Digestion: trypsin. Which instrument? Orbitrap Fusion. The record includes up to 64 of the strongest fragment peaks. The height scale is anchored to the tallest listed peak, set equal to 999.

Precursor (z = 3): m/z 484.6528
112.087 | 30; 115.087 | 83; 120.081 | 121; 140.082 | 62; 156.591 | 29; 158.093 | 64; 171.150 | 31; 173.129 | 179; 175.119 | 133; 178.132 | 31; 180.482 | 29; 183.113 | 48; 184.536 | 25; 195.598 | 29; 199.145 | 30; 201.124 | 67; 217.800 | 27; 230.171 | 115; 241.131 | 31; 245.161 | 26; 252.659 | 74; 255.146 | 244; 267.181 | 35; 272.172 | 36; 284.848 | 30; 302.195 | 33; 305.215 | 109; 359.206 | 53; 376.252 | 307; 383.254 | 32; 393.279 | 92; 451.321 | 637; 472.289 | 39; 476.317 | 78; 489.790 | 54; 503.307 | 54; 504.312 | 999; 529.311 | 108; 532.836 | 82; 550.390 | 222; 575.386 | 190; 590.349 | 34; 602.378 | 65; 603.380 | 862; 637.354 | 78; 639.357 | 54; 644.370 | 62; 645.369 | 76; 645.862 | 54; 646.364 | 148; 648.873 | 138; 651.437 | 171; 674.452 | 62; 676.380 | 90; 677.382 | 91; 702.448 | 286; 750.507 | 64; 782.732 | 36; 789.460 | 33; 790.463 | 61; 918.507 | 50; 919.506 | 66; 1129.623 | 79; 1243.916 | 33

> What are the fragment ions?
int VV-28 171.150, int VT-28 173.129, int VT-18 183.113, int VV 199.145, int VT 201.124, intact tag 305.215, b1 376.252, y1 451.321, a2 476.317, b2 504.312, y2 550.390, a3 575.386, b3 603.380, y3 651.437, a4 674.452, b4 702.448, y4 750.507

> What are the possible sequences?
[+304.2071]-AQVVVTVK[+304.2071]
ID confidence: near certain, 99%
Could also be: none close
Another precursor seems to contribute: [+304.2071]-ARELFGLSPR (3+), giving y1 175.119, y2 272.172, y3 359.206, y4 472.289, y5 529.311, y6 676.380, y7 789.460, y8 918.507